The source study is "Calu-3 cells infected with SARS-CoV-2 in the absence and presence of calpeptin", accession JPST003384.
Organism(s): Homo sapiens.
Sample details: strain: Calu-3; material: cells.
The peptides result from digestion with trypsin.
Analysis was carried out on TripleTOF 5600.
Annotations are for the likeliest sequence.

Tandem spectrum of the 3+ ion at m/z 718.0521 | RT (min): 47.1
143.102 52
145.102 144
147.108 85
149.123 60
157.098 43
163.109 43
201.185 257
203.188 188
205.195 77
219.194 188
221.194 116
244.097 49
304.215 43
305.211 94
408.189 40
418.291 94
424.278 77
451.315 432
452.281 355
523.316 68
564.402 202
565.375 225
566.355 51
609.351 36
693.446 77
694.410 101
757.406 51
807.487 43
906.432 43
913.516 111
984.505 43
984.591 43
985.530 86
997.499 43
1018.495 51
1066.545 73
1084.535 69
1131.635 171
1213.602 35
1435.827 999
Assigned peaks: 451.315 -> y1 +K[+304.2054], 564.402 -> y2 +L, 693.446 -> y3 +E, 807.487 -> y4 +N, 452.281 -> b1 +[+304.2054]-F, 565.375 -> b2 +L, 694.410 -> b3 +E, 997.499 -> b6 +STD, 1084.535 -> b7 +S, 1066.545 -> b7-H2O, 1213.602 -> b8-H2O, 424.278 -> a1, 305.211 -> intact tag
Shortlist:
* [+304.2054]-FLESTDSFNNELK[+304.2054] (prob. 0.99)
Modifications: an iTRAQ 8-plex tag on the N-terminus and an iTRAQ 8-plex tag on K13
Elemental formula: C82[13C]14H150N22[15N]2O31
Theoretical neutral mass: 2151.1309 Da
Cleavages seen: 9 of 12
Order taken from the database: S4-D6, F8-N9